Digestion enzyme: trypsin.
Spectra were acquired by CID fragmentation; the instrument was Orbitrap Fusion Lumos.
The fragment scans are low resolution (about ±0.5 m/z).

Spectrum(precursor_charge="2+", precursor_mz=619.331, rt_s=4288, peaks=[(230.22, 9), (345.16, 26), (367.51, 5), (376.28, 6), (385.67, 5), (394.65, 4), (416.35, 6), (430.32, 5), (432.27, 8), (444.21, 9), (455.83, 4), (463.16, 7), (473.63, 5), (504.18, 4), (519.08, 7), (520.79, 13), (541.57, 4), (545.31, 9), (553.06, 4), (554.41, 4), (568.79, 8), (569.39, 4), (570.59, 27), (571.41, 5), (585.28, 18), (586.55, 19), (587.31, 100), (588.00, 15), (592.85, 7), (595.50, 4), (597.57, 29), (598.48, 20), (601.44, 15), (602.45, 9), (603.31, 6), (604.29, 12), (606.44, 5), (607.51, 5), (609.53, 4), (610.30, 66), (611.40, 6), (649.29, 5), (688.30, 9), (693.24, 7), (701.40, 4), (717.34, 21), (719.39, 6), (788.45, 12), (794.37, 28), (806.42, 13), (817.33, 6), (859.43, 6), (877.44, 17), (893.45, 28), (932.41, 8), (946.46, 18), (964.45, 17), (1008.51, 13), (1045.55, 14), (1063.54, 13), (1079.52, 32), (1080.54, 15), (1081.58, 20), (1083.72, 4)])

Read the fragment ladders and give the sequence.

Precursor m/z = 619.331, charge = 2+, neutral mass = 1236.647 Da.

y-ion series, C-terminus onward, starting at 19.018 (water plus a proton):
y? 432.27: +413.25 = a gap that this step does not resolve
y? 606.44: +174.17 = perhaps S + S
y? 693.24: +86.80 = S
y? 794.37: +101.13 = T
y? 893.45: +99.08 = V
The last y ion falls 344.20 short of MH+, which corresponds to D with the terminal +229.16

Reading the b ions from the N-terminus, with a proton (1.007) as the start:
b1 345.16: +344.15 = D with the terminal +229.16
b2 444.21: +99.05 = V
b3 545.31: +101.10 = T
b5 719.39: +174.08 = perhaps S + S
b6 806.42: +87.03 = S
b7 877.44: +71.02 = A
b8 964.45: +87.01 = S
b9 1063.54: +99.09 = V
Delta mass, final b ion to full peptide (MH+ minus water): 156.10 = R

Across the two ladders, b 719.39 to the complement of y 606.44: 87.17 = S

Answer: the peptide is [TMT6plex]-DVTSSSASVR, with calculated mass 1236.651 Da.

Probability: 99%
Ion assignments:
m/z 345.16: b1+
m/z 416.35: a2+
m/z 432.27: y4+
m/z 444.21: b2+
m/z 545.31: b3+
m/z 604.29: a4+
m/z 606.44: y6+
m/z 610.30: precursor-H2O++
m/z 693.24: y7+
m/z 701.40: b5-H2O+
m/z 719.39: b5+
m/z 788.45: b6-H2O+
m/z 794.37: y8+
m/z 806.42: b6+
m/z 859.43: b7-H2O+
m/z 877.44: b7+
m/z 893.45: y9+
m/z 946.46: b8-H2O+
m/z 964.45: b8+
m/z 1045.55: b9-H2O+
m/z 1063.54: b9+